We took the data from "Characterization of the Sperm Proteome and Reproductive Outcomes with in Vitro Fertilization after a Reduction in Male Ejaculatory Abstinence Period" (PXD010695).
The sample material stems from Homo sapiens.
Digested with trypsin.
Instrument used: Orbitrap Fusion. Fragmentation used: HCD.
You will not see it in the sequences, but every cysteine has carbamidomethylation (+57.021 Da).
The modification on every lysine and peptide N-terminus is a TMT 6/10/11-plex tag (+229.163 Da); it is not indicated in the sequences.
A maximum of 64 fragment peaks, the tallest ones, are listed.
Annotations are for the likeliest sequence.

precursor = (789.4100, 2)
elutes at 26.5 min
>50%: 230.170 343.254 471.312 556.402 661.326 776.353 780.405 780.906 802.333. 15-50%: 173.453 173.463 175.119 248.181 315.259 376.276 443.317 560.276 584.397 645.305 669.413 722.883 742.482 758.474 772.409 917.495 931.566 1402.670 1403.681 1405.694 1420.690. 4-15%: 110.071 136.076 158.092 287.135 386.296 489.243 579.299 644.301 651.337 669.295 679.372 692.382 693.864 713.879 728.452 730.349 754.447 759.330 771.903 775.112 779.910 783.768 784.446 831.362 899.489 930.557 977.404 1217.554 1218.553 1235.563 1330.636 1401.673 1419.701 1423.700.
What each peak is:
* 175.119 = y1 +R
* 489.243 = y4 +GQE
* 560.276 = y5 +A
* 661.326 = y6 +T
* 776.353 = y7 +D
* 1235.563 = y10 +QIW(+31.99)
* 343.254 = b1 +L
* 471.312 = b2 +Q
* 584.397 = b3 +I
* 917.495 = b5 +W(+31.99)D
* 158.092 = y1-NH3
* 287.135 = y2-NH3
* 644.301 = y6-NH3
* 759.330 = y7-NH3
* 977.404 = y8-NH3
* 1217.554 = y10-H2O
* 899.489 = b5-H2O
* 315.259 = a1
* 443.317 = a2
* 556.402 = a3
* 780.405 = precursor-H2O++
* 230.170 = tag ion
* 780.906 = precursor-H2O++ iso1
* 1218.553 = y10-H2O iso1
Likeliest peptide: LQIW(+31.99)DTAGQER
Match probability: 0.40
Competing matches: LQLW(+31.99)DTAGQER 0.40
I/L variants: identical fragment masses.